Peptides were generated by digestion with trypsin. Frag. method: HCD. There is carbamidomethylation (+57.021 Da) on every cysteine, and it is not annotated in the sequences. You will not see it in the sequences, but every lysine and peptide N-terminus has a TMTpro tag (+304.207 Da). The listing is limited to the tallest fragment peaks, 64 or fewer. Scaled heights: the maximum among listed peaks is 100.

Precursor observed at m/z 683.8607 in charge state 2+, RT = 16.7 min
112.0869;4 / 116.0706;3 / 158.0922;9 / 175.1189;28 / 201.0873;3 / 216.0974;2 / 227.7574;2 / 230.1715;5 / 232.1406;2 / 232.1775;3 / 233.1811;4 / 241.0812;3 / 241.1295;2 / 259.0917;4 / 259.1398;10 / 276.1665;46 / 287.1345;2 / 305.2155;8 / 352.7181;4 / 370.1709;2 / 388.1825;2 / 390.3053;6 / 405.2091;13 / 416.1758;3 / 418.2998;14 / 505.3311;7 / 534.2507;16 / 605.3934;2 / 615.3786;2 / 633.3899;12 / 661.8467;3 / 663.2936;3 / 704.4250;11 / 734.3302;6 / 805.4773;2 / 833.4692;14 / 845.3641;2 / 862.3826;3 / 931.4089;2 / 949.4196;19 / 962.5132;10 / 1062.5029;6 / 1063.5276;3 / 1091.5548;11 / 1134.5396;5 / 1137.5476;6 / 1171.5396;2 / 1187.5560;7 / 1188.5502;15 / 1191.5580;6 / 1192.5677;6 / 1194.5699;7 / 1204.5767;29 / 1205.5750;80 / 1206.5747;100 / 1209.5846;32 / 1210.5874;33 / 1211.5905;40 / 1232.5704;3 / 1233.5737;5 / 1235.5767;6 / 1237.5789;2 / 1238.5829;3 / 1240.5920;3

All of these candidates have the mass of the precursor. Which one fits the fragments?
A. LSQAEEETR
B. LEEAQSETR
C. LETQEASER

A, peptide LSQAEEETR.

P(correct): 0.99
Labelled peaks:
* 112.0869 = Imm-R-17
* 158.0922 = y1-17
* 175.1189 = y1
* 259.1398 = y2-17
* 276.1665 = y2
* 287.1345 = SQA internal
* 305.2155 = whole tag
* 388.1825 = y3-17
* 390.3053 = a1
* 405.2091 = y3
* 416.1758 = SQAE internal
* 418.2998 = b1
* 505.3311 = b2
* 534.2507 = y4
* 605.3934 = a3
* 615.3786 = b3-18
* 633.3899 = b3
* 663.2936 = y5
* 704.4250 = b4
* 734.3302 = y6
* 805.4773 = a5
* 833.4692 = b5
* 845.3641 = y7-17
* 862.3826 = y7
* 931.4089 = y8-18
* 949.4196 = y8
* 962.5132 = b6
* 1091.5548 = b7